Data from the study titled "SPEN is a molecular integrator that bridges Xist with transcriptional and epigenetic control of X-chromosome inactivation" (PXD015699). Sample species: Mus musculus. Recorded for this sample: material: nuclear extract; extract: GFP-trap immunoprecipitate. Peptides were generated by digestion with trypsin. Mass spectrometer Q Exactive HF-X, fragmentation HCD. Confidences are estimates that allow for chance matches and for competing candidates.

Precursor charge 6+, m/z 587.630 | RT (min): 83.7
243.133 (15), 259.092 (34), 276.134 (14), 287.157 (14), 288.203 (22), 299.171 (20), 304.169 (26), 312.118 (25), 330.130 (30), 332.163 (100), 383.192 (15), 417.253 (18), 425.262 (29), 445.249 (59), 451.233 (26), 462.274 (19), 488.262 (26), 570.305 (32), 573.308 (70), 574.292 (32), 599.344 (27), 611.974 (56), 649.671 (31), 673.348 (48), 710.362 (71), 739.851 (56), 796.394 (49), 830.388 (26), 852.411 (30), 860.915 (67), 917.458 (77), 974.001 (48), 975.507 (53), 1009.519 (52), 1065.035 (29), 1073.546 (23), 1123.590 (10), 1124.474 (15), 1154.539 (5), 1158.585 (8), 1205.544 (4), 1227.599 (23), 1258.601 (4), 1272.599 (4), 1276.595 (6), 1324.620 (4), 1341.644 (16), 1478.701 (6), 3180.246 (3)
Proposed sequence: M[+15.9949]ALIQMGSVEEAVQALIELHNHDLGENHHLR [near certain, 99%]
Elemental formula: C150H242N46O48S2
Protein: Polypyrimidine tract-binding protein 1 (Ptbp1, P17225)
Protein positions: 517-547
Order not fixed by the main ion series: M1-L3, M6-E11, H22-D23, L24-H28, L30-R31
Interpreted peaks: {"y2": 288.203, "y3": 425.262, "y8": 975.507, "y8^2+": 488.262, "y10": 1227.599, "y11": 1341.644, "y12": 1478.701, "y12^2+": 739.851, "y13^2+": 796.394, "y14^2+": 860.915, "y15^2+": 917.458, "y15^3+": 611.974, "y16^2+": 974.001, "y16^3+": 649.671, "y17^2+": 1009.519, "y17^3+": 673.348, "y18^2+": 1073.546, "b3": 332.163, "b4": 445.249, "b5": 573.308, "b11": 1205.544, "b12": 1276.595, "y11-NH3": 1324.620, "y14-NH3^2+": 852.411, "y18-NH3^2+": 1065.035, "b8-H2O": 830.388, "a3": 304.169, "a4": 417.253, "internal IE": 243.133, "internal EE": 259.092, "internal AVQ": 299.171, "internal EEA-H2O": 312.118, "internal EEA": 330.130}